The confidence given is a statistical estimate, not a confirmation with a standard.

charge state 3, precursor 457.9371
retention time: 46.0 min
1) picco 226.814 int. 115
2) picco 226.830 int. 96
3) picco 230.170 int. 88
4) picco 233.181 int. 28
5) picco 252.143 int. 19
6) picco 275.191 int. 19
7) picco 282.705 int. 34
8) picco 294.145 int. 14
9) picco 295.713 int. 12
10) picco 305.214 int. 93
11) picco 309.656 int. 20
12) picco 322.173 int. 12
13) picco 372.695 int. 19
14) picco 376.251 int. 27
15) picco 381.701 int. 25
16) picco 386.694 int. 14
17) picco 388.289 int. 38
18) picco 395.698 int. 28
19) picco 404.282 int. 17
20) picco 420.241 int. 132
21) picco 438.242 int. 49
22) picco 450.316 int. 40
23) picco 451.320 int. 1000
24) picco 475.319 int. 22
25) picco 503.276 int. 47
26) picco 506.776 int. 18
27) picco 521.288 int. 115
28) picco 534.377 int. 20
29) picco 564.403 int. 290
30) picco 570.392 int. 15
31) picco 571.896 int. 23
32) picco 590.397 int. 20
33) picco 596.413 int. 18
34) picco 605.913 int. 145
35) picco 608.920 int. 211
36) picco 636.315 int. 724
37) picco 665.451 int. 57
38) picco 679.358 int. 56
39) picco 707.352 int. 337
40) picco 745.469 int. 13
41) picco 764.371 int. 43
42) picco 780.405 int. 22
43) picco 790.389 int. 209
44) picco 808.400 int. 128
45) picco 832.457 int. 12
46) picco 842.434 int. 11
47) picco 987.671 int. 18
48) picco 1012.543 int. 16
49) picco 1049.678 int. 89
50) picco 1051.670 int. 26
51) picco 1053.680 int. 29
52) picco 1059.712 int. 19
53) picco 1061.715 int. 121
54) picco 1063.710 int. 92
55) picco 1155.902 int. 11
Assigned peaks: y1 = 451.320, b3 = 636.315, b4 = 707.352, y2 = 564.403, b5-H2O = 790.389, b1 = 420.241, b5 = 808.400, b2 = 521.288, intact tag = 305.214, y3 = 665.451, a4 = 679.358, b2-H2O = 503.276, y2 2+ = 282.705, a5 = 780.405
Call: [TMTpro]-DTDATLK[TMTpro], 98%
Modified residues: a TMTpro tag on the N-terminus and a TMTpro tag on K7
Formula: C47[13C]14H104N10[15N]4O20
Monoisotopic mass: 1370.7902 Da
Backbone bonds with an ion: 6 of 6
From protein: Pilus assembly protein PilO (pilO, Q6MPI8)
Location: 58-64
Protein's organism: Bdellovibrio bacteriovorus
Residues whose order the peaks leave open: none

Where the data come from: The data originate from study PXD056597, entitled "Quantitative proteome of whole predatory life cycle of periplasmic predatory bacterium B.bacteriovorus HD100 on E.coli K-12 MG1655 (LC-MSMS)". The biological material was derived from Bdellovibrio bacteriovorus HD100. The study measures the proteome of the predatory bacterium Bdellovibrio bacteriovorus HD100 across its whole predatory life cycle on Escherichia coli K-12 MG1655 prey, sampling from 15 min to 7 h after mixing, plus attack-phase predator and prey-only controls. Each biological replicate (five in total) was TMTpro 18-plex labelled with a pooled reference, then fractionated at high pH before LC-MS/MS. Recorded for this sample: strain: HD100 and K-12 MG1655; material: cell pellet; genotype: wild type; medium: Ca/HEPES buffer. The enzyme used for digestion was trypsin. Run on Orbitrap Fusion Lumos.